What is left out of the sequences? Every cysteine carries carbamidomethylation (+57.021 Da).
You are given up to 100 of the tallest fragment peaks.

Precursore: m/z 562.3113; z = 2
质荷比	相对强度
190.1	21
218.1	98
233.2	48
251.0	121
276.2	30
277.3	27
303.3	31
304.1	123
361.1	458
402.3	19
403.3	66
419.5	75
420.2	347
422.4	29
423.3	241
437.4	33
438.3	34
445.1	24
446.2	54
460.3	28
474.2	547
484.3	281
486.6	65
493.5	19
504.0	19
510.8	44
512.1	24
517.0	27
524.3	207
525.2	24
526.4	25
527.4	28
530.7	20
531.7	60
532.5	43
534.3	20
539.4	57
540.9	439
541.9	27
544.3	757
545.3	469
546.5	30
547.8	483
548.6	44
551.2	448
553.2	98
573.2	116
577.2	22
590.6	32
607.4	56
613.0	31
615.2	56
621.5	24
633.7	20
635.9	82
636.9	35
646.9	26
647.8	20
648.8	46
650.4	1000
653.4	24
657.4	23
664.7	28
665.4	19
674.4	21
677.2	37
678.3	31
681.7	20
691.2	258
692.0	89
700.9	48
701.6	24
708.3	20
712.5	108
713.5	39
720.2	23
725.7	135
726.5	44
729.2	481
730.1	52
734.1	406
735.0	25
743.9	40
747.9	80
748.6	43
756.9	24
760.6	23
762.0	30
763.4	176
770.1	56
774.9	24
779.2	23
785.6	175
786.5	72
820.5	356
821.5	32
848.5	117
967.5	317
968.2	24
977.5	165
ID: [Carbamyl]-LFGIVQFEK - 90%
PTMs: carbamylation on the N-terminus
Explained intensity: 39%
Cleavages seen: 8 of 8
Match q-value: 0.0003
From protein: Carbamoyl phosphate synthase pyrimidine-specific large chain (pyrAB, P25994)
Residues: 462-470
Stretches of unproven order: none
Peaks accounted for: 304.1 = b2, 361.1 = b3, 423.3 = y3, 474.2 = b4, 484.3 = y8^2+, 551.2 = y4, 553.2 = p-18^2+, 573.2 = b5, 650.4 = y5, 763.4 = y6, 820.5 = y7, 821.5 = y7 isotope, 848.5 = b7, 967.5 = y8, 977.5 = b8

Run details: The sample under study is from Bacillus subtilis subsp. subtilis str. 168. Experimental condition: strain: 168 trp+; material: cells; extract: Lys-C digest; method: LTQ Orbitrap Elite, CID. Fragmentation: CID. The fragment scans are low resolution (about ±0.5 m/z).